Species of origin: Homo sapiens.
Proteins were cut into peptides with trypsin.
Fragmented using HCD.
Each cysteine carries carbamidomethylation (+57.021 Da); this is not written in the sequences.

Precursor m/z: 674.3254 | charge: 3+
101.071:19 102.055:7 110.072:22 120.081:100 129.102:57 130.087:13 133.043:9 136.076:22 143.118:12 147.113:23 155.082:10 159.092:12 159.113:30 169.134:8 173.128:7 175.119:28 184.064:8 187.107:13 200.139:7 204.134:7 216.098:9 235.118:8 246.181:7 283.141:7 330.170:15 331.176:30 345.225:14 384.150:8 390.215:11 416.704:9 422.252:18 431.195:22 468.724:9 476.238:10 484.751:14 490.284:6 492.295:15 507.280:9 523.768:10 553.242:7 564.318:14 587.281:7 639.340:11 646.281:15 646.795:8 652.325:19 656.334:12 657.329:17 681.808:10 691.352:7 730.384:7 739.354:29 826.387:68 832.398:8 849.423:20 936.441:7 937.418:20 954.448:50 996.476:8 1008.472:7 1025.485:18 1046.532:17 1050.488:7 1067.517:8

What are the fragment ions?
{"101.071": "imm(Q)", "110.072": "imm(H)", "120.081": "imm(F)", "133.043": "imm(C(cam))", "175.119": "y(1)", "216.098": "int QS", "235.118": "int HP", "345.225": "y(3)", "416.704": "b(7)-NH3 2+", "422.252": "b(3)", "468.724": "y(8)-H2O 2+", "492.295": "y(4)", "646.281": "int PTDNFA", "652.325": "y(5)", "739.354": "y(6)", "826.387": "y(7)", "832.398": "b(7)-NH3", "849.423": "b(7)", "936.441": "y(8)-H2O", "937.418": "y(8)-NH3", "954.448": "y(8)", "1025.485": "y(9)"}

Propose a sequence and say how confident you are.
[+43.0058]-KLHPTDNFAQSSCFGLR (firm)